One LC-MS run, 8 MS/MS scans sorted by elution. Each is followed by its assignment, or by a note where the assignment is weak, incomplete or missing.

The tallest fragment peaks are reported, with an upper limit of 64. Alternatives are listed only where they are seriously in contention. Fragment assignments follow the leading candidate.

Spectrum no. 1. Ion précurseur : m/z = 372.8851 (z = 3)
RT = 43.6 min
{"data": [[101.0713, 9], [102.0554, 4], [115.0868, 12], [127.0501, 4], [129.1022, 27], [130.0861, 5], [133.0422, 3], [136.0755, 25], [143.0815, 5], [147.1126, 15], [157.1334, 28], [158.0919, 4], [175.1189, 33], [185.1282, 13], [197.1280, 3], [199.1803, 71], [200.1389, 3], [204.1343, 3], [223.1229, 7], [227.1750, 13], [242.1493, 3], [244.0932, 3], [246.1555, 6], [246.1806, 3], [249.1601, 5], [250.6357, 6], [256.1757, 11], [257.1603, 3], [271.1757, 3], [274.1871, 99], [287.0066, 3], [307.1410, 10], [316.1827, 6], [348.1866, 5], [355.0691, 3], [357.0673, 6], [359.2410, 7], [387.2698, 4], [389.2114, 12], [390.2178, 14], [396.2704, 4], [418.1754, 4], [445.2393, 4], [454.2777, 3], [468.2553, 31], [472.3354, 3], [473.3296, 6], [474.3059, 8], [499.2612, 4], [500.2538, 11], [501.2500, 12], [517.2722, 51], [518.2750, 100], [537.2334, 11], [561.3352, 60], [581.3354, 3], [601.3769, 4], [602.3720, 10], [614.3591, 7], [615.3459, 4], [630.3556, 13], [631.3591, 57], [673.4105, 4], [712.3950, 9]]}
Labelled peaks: y1 = 147.1126 | y2 = 204.1343 | y4 = 348.1866 | y5 = 445.2393 | y5²⁺ = 223.1229 | y7 = 615.3459 | y8 = 712.3950 | y1-H2O = 129.1022 | y1-NH3 = 130.0861 | a2 = 249.1601 | immonium Y = 136.0755
Candidate: YLKPLGPGSGK
How sure: 85%
From protein: Cytochrome P450 4B1 (Cyp4b1, Q64462)
Observed mass: 1115.633 Da
Order not fixed by the main ion series: Y1-K3, L5-G6, G8-S9

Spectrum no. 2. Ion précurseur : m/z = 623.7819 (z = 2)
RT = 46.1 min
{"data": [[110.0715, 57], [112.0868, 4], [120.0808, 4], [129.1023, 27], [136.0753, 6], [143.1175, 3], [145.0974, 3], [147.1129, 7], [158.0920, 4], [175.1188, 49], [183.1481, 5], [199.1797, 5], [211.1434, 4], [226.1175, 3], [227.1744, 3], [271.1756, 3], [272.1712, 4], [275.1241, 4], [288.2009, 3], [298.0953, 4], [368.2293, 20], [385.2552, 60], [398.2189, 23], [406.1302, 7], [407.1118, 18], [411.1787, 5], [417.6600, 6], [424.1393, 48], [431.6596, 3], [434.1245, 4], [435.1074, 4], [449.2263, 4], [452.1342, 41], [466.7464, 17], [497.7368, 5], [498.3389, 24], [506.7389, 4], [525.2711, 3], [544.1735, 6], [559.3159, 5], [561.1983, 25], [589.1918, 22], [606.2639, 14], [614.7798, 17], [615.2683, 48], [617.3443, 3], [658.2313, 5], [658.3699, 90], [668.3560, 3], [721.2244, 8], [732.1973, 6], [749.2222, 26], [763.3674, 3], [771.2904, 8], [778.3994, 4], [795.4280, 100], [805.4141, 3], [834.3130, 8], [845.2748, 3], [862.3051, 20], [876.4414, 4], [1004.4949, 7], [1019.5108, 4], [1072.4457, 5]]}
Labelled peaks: y1 = 175.1188 | y2 = 288.2009 | y3 = 385.2552 | y4 = 498.3389 | y5 = 658.3699 | y6 = 795.4280 | y6²⁺ = 398.2189 | y7²⁺ = 466.7464 | b4 = 452.1342 | b5 = 589.1918 | b6 = 749.2222 | b7 = 862.3051 | b7²⁺ = 431.6596 | b9 = 1072.4457 | y1-NH3 = 158.0920 | y2-NH3 = 271.1756 | y3-NH3 = 368.2293 | y6-NH3 = 778.3994 | y8-NH3²⁺ = 506.7389 | b4-H2O = 434.1245 | b4-NH3 = 435.1074 | b6-NH3 = 732.1973 | b7-NH3 = 845.2748 | a4 = 424.1393 | a5 = 561.1983 | a6 = 721.2244 | a7 = 834.3130 | precursor-H2O²⁺ = 614.7798 | precursor-NH3²⁺ = 615.2683 | IP-CO internal = 183.1481 | IP internal = 211.1434 | HH internal = 275.1241 | HC[Carbamidomethyl] internal = 298.0953 | HC[Carbamidomethyl]I internal = 411.1787 | immonium H = 110.0715 | immonium R-NH3 = 112.0868
Candidate: C[Carbamidomethyl]GN[Ammonia-loss]HHC[Carbamidomethyl]IPLR
How sure: 75%
Observed mass: 1245.549 Da

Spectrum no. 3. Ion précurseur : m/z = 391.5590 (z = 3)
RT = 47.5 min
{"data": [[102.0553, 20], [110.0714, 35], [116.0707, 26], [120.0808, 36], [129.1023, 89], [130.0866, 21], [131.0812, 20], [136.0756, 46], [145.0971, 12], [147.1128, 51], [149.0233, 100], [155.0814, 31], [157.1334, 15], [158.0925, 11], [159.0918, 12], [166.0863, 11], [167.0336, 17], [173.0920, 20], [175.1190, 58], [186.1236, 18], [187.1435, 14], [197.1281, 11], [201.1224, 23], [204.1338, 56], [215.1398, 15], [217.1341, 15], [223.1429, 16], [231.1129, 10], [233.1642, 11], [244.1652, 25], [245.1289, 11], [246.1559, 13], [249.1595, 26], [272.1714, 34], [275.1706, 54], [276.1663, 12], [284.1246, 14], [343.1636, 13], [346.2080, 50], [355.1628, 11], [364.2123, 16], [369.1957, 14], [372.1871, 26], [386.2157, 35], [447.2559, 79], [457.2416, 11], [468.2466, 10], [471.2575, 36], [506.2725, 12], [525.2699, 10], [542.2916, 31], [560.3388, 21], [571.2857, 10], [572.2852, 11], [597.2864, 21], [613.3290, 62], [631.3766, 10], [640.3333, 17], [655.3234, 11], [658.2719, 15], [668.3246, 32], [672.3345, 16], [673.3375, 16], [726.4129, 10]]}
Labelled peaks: y1 = 147.1128 | y2 = 204.1338 | y3 = 275.1706 | y4 = 346.2080 | y5 = 447.2559 | y6 = 560.3388 | y7 = 631.3766 | b3 = 372.1871 | b4 = 471.2575 | b5 = 542.2916 | b6 = 613.3290 | b7 = 726.4129 | y1-H2O = 129.1023 | y1-NH3 = 130.0866 | y2-H2O = 186.1236 | b3-NH3 = 355.1628 | b5-NH3 = 525.2699 | immonium E = 102.0553
Candidate: KNEVAALTAAGK
How sure: 99%
From protein: ATP synthase F(1) complex subunit gamma, mitochondrial (Atp5f1c, Q91VR2)
Observed mass: 1171.655 Da
Order not fixed by the main ion series: K1-E3

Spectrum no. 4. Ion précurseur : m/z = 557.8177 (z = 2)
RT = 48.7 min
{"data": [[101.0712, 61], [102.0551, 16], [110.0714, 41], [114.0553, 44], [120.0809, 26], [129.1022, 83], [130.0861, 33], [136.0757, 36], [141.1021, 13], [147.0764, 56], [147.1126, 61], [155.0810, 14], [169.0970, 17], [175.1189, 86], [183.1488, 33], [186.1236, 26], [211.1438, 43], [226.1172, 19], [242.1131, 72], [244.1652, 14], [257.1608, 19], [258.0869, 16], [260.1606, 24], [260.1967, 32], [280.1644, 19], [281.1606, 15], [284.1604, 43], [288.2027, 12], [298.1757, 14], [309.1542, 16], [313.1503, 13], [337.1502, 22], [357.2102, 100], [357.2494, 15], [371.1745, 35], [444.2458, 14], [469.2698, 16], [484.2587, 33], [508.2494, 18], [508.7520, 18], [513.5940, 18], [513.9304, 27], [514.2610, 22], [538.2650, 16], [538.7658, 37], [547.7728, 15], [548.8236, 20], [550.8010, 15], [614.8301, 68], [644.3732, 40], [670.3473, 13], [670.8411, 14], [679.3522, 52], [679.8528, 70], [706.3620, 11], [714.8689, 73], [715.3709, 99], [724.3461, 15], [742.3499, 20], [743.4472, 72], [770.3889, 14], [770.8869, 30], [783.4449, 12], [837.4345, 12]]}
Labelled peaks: y1 = 147.1126 | y2 = 260.1967 | y6 = 743.4472 | b6 = 742.3499 | y1-H2O = 129.1022 | y1-NH3 = 130.0861 | b4-H2O²⁺ = 226.1172 | b6-H2O = 724.3461 | b7-H2O = 837.4345 | a1 = 102.0551 | precursor-H2O²⁺ = 548.8236
Candidate: EGK[Carbamidomethyl]PC[Carbamidomethyl]IIIK
How sure: 30%
Observed mass: 1113.621 Da

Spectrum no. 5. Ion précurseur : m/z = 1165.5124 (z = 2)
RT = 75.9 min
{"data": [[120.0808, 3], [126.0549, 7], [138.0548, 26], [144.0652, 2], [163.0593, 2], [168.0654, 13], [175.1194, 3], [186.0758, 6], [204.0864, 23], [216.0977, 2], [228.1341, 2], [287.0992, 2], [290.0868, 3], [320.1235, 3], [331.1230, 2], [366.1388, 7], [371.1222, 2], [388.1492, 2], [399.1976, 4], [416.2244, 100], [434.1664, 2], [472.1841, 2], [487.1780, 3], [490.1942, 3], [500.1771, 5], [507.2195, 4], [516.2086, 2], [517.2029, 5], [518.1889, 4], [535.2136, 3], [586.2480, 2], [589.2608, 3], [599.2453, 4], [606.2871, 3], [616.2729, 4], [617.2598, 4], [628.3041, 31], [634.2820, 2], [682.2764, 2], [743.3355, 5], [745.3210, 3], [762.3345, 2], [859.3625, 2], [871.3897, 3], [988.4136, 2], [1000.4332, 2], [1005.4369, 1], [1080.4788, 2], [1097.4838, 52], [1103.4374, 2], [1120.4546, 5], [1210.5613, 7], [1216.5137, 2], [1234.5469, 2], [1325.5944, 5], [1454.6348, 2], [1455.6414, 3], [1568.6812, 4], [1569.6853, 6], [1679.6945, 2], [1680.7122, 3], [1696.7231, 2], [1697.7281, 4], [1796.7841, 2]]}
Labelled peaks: y1 = 175.1194 | y4 = 416.2244 | y6 = 628.3041 | y7 = 743.3355 | y8 = 871.3897 | y9 = 1000.4332 | y10 = 1097.4838 | y11 = 1210.5613 | y12 = 1325.5944 | y13 = 1454.6348 | y14 = 1568.6812 | y15 = 1696.7231 | b2 = 216.0977 | b3 = 331.1230 | b4 = 388.1492 | b5 = 535.2136 | b6 = 634.2820 | b7 = 762.3345 | b9 = 1005.4369 | b10 = 1120.4546 | y4-NH3 = 399.1976 | y15-NH3 = 1679.6945 | b4-NH3 = 371.1222 | b5-H2O = 517.2029 | b5-NH3 = 518.1889 | b6-H2O = 616.2729 | b6-NH3 = 617.2598 | b7-NH3 = 745.3210 | b8-NH3 = 859.3625 | b10-NH3 = 1103.4374 | b11-NH3 = 1216.5137 | b14-H2O = 1569.6853 | a5 = 507.2195 | a6 = 606.2871 | VQ internal = 228.1341 | NN[Deamidated]G internal = 287.0992 | N[Deamidated]GF internal = 320.1235 | NN[Deamidated]GF internal = 434.1664 | QNED internal = 487.1780 | immonium F = 120.0808 | y13 isotope = 1455.6414 | y15-NH3 isotope = 1680.7122 | y15 isotope = 1697.7281
Candidate: TNN[Deamidated]GFVQNEDIPEQDPDPGSR
How sure: 95%
From protein: Amino acid transporter heavy chain SLC3A1 (Slc3a1, Q91WV7)
Observed mass: 2329.010 Da
Order not fixed by the main ion series: T1-N2, P16-D17, P18-S20

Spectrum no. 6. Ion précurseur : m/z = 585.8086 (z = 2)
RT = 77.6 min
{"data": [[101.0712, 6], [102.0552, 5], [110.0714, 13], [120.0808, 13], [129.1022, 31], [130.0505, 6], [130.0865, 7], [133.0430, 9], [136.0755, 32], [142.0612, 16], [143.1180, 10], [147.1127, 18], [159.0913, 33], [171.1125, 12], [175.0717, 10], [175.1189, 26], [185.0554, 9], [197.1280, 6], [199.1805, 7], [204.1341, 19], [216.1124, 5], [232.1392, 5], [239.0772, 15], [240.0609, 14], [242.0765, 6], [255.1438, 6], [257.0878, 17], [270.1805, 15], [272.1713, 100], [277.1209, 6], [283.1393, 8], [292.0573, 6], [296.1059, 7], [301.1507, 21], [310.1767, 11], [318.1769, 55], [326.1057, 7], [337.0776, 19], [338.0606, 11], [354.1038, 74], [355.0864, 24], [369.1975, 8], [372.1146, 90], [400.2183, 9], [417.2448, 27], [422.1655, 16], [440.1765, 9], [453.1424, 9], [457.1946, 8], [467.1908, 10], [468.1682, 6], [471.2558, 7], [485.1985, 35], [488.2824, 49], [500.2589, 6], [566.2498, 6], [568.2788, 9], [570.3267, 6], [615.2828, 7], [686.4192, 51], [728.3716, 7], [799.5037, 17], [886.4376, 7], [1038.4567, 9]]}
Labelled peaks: y1 = 147.1127 | y2 = 204.1341 | y3 = 318.1769 | y4 = 417.2448 | y5 = 488.2824 | y7 = 686.4192 | y8 = 799.5037 | b2 = 257.0878 | b3 = 372.1146 | b4 = 485.1985 | y1-H2O = 129.1022 | y1-NH3 = 130.0865 | y3-NH3 = 301.1507 | y4-NH3 = 400.2183 | y5-NH3 = 471.2558 | y6-NH3 = 570.3267 | b2-H2O = 239.0772 | b2-NH3 = 240.0609 | b3-H2O = 354.1038 | b3-NH3 = 355.0864 | b4-H2O = 467.1908 | b4-NH3 = 468.1682 | VA-CO internal = 143.1180 | VA internal = 171.1125 | VVA internal = 270.1805
Candidate: [Formyl]-NNDLVVAVNGK
How sure: 75%
Observed mass: 1169.603 Da

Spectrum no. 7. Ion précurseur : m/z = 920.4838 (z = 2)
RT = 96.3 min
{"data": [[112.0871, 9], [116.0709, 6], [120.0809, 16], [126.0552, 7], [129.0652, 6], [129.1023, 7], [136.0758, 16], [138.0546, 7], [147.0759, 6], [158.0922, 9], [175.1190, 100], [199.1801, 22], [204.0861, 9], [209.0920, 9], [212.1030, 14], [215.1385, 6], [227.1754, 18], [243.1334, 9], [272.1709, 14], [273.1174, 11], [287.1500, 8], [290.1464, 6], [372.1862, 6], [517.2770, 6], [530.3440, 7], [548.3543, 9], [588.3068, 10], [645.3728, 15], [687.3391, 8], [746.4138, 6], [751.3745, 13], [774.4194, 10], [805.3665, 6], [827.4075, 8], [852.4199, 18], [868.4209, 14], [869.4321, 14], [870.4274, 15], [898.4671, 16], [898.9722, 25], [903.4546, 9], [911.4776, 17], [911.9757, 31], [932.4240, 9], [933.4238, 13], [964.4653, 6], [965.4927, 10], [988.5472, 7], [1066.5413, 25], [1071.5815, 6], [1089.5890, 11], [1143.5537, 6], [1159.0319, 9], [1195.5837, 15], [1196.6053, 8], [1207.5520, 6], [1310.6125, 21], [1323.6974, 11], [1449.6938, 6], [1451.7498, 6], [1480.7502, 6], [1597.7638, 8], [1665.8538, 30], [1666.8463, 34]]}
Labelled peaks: y1 = 175.1190 | y2 = 290.1464 | y4 = 517.2770 | y5 = 588.3068 | y6 = 751.3745 | y7 = 852.4199 | y8 = 965.4927 | y9 = 1066.5413 | y10 = 1195.5837 | y11 = 1310.6125 | b2 = 227.1754 | b4 = 530.3440 | b5 = 645.3728 | b6 = 774.4194 | b8 = 988.5472 | b9 = 1089.5890 | b11 = 1323.6974 | b12 = 1451.7498 | b14 = 1665.8538 | y1-NH3 = 158.0922 | y2-NH3 = 273.1174 | y3-NH3 = 372.1862 | y12-NH3 = 1449.6938 | b9-H2O = 1071.5815 | a2 = 199.1801 | precursor-H2O²⁺ = 911.4776 | precursor-NH3²⁺ = 911.9757 | TL internal = 215.1385 | immonium R-NH3 = 112.0871 | immonium F = 120.0809 | immonium Y = 136.0758 | b14 isotope = 1666.8463
Candidate: LLFRDETLTYAQVDR
How sure: 99%
From protein: Long-chain fatty acid transport protein 2 (Slc27a2, O35488)
Observed mass: 1838.953 Da
Order not fixed by the main ion series: F3-R4

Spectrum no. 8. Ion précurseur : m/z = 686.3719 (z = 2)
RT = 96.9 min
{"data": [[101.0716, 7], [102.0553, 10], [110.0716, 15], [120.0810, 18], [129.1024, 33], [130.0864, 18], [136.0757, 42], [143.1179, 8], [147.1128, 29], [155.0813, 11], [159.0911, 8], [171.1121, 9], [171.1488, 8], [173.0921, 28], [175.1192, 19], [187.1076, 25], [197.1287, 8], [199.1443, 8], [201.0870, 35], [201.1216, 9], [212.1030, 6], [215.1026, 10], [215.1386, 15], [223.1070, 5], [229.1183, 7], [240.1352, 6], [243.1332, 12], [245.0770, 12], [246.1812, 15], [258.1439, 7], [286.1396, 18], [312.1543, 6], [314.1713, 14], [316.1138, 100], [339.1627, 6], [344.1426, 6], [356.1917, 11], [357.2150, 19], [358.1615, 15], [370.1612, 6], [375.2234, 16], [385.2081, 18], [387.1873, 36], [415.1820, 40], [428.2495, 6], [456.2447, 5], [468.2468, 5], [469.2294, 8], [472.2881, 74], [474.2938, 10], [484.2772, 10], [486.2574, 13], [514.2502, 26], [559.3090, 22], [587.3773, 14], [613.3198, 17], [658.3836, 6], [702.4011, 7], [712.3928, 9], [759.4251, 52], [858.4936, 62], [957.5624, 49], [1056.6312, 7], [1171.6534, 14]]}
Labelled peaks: y1 = 147.1128 | y2 = 246.1812 | y3 = 375.2234 | y4 = 474.2938 | y5 = 587.3773 | y6 = 702.4011 | y7 = 759.4251 | y8 = 858.4936 | y9 = 957.5624 | y10 = 1056.6312 | y11 = 1171.6534 | b2 = 201.0870 | b3 = 316.1138 | b4 = 415.1820 | b5 = 514.2502 | b6 = 613.3198 | y1-H2O = 129.1024 | y1-NH3 = 130.0864 | y3-H2O = 357.2150 | a2 = 173.0921 | a4 = 387.1873 | a5 = 486.2574 | VV-CO internal = 171.1488 | DV-CO internal = 187.1076 | VV internal = 199.1443 | DL-CO internal = 201.1216 | DV internal = 215.1026 | DL internal = 229.1183 | ED internal = 245.0770 | GDL internal = 286.1396 | DVV internal = 314.1713 | EDV internal = 344.1426 | VGDL internal = 385.2081 | immonium E = 102.0553
Candidate: AEDVVVGDLVEVK
How sure: 99%
From protein: Sodium/potassium-transporting ATPase subunit alpha-1 (Atp1a1, Q8VDN2)
Observed mass: 1370.729 Da
Order not fixed by the main ion series: A1-E2

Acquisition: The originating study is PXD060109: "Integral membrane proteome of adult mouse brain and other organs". This sample is of Mus musculus origin. Sample details: genotype: wild type; material: kidney; extract: integral membrane fraction (carbonate-extracted); time: adult. For digestion, trypsin was used.